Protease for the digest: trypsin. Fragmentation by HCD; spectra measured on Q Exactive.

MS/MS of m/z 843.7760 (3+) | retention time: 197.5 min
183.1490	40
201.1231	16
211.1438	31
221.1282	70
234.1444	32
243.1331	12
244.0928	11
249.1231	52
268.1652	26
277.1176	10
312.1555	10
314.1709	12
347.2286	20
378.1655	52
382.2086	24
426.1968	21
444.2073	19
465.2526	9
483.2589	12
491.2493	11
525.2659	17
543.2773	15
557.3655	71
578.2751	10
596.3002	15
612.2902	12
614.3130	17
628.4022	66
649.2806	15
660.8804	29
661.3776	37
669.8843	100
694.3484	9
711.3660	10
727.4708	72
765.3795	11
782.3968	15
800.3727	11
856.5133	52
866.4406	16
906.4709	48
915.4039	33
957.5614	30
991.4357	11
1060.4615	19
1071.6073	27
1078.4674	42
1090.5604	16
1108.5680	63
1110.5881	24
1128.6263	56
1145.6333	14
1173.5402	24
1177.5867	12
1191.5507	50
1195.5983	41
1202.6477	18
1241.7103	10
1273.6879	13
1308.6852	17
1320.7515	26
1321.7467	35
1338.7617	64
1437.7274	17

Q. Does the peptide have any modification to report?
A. Modifications to report: none.

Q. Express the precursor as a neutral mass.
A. Evaluating 3 × (m/z − 1.00728) gives 2528.306 Da.

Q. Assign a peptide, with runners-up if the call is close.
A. SLGGEVAGEDYLPLGNTEVAPIISK - 0.99

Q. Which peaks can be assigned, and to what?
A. int(LP-CO) (183.1490) | b2+ (201.1231) | int(LP) (211.1438) | y2+ (234.1444) | int(GGE) (244.0928) | int(PLG) (268.1652) | y3+ (347.2286) | int(PLGN) (382.2086) | b5-H2O+ (426.1968) | b5+ (444.2073) | int(PLGNT) (483.2589) | b6-H2O+ (525.2659) | b6+ (543.2773) | y5+ (557.3655) | b7-H2O+ (596.3002) | b7+ (614.3130) | y6+ (628.4022) | y13-H2O++ (660.8804) | y13-NH3++ (661.3776) | y13++ (669.8843) | y7+ (727.4708) | b9+ (800.3727) | y8+ (856.5133) | b10+ (915.4039) | y9+ (957.5614) | b11-H2O+ (1060.4615) | y10+ (1071.6073) | b11+ (1078.4674) | y11+ (1128.6263) | b12-H2O+ (1173.5402) | b12+ (1191.5507) | y12+ (1241.7103) | y13-H2O+ (1320.7515) | y13-NH3+ (1321.7467) | y13+ (1338.7617)

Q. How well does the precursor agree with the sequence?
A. Error in ppm: +2.0 (calculated m/z 843.7743).